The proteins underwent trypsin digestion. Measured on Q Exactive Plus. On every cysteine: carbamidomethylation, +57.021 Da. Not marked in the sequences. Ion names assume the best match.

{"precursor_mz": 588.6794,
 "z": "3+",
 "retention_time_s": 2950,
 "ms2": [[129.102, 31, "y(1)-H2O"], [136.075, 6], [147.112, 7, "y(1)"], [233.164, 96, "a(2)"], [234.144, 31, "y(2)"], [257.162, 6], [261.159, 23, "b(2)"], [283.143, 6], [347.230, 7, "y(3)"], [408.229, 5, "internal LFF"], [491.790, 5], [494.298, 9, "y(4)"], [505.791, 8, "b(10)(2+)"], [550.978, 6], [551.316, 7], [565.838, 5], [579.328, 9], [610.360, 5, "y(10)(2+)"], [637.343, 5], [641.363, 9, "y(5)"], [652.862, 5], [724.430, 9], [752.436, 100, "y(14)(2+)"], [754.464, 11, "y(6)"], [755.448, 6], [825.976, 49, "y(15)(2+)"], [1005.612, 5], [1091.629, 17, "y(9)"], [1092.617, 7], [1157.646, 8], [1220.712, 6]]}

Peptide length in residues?
It has 16 residues.

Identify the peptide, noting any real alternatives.
IFGGGIKSHLLFFLSK [0.99]

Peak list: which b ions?
b2 and b10.

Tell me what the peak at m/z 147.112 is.
The peak at m/z 147.112 is assigned to y(1), which represents the last residue (K), charge 1+.

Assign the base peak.
That peak, m/z 752.436, is y(14)(2+): the last 14 residues (GGGIKSHLLFFLSK), charge 2+.

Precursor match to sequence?
The theoretical value, m/z 588.6784, yields a relative error of +1.7 ppm.